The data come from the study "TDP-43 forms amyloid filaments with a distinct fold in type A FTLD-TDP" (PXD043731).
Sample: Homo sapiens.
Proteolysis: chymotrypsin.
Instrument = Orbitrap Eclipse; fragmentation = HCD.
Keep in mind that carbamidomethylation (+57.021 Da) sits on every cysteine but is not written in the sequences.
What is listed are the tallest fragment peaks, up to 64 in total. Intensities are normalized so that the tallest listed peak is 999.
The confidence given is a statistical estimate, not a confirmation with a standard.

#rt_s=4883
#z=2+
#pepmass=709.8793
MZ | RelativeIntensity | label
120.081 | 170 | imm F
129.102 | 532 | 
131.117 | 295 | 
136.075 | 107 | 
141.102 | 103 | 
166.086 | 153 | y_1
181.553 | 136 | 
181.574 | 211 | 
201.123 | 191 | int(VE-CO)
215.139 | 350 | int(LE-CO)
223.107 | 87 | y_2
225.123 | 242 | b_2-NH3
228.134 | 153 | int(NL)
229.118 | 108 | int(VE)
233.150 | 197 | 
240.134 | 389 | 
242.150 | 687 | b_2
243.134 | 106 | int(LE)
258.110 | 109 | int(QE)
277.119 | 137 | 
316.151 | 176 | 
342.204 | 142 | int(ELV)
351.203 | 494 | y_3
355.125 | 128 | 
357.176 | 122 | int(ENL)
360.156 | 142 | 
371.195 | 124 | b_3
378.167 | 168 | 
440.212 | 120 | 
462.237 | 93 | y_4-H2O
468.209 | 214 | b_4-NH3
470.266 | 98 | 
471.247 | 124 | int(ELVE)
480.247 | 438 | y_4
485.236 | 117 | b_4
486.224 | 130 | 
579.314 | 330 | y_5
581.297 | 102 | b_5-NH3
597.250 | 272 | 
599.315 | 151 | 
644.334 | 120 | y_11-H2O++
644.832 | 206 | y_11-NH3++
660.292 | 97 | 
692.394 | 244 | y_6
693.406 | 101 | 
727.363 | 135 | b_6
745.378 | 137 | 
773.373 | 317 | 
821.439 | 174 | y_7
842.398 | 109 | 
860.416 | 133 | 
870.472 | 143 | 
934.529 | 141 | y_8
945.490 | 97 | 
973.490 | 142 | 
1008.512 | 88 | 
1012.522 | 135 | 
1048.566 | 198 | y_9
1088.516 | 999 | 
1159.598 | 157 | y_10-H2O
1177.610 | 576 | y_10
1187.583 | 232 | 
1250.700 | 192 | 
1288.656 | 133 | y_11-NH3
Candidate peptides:
  IQENLELVEKGF, confident
Chemical formula: C64H103N15O21 | Precursor error: -0.9 ppm | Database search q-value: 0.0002 | Source protein: C-1-tetrahydrofolate synthase, cytoplasmic (MTHFD1, P11586) | Protein positions: 724-735 | Neutral mass: 1417.744 Da | Residues whose order the peaks leave open: I1-Q2